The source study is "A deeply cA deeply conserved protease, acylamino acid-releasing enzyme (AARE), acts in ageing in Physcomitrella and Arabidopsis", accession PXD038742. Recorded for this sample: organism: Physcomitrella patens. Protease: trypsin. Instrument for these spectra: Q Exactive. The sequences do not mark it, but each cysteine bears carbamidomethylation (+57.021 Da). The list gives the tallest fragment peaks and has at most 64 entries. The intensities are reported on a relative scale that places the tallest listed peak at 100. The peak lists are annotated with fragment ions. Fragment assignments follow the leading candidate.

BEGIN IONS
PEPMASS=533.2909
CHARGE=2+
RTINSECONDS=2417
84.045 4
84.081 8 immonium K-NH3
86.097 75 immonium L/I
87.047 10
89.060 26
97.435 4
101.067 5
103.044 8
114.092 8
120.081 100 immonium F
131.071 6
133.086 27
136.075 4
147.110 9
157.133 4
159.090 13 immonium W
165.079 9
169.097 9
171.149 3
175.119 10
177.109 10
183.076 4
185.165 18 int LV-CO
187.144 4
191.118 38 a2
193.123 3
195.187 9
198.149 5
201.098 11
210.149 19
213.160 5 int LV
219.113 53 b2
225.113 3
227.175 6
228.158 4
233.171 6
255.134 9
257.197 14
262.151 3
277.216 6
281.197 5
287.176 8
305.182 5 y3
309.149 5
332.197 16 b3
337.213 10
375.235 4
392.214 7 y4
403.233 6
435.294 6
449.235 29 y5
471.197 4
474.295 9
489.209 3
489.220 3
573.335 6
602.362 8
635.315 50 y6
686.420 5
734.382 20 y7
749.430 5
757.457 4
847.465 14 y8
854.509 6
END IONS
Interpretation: FALVWGSSAK, 0.99
Elemental formula: C51H76N12O13
Explained intensity: 56%
Backbone bonds with an ion: 6 of 9
Precursor neutral mass: 1064.567 Da
Residues the ladder does not order: F1-A2, S8-K10